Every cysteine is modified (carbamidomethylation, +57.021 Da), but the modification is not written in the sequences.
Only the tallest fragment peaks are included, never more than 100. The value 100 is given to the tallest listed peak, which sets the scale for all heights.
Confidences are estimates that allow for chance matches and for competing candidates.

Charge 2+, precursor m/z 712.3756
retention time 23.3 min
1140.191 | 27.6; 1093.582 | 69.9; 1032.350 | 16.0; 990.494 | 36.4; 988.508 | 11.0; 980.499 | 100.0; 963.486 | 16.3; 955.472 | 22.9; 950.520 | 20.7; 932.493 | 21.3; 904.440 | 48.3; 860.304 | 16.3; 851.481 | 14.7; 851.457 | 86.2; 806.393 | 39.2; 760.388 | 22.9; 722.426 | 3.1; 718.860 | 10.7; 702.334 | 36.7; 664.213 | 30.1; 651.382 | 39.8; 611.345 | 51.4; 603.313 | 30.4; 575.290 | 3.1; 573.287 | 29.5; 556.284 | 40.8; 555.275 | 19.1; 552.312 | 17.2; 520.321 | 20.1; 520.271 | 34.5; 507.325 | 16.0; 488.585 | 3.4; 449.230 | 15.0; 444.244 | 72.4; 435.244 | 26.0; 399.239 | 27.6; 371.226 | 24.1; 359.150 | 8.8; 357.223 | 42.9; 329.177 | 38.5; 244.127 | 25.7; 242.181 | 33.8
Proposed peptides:
  SDKIEEAVTYLR (prob. 0.99)
Elemental formula: C62H102N16O22; Theoretical neutral mass: 1422.7355 Da; Precursor mass error: +0.8 ppm; Share of listed intensity explained: 48%; Backbone bonds with an ion: 7 of 11
Peaks accounted for:
552.31: y4+
651.38: y5+
722.43: y6+
851.46: y7+
980.50: y8+
1093.58: y9+
611.35: y10++
444.24: b4+
573.29: b5+
702.33: b6+
963.49: y8-NH3+
555.28: b5-H2O+
955.47: b9-H2O+
244.13: int(DK)
371.23: int(KIE)

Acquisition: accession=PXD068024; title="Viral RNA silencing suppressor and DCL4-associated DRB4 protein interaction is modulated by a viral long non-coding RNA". The analysed material came from Nicotiana benthamiana. Experimental condition: material: leaf; treatment: TurboID-EYFP-p14 (bait); extract: streptavidin enrichment of biotinylated proteins; dose: 200 µM biotin; time: 40 h post-infiltration plus 6 h biotin; method: timsTOF Pro 2, DDA. Digestion protease: trypsin.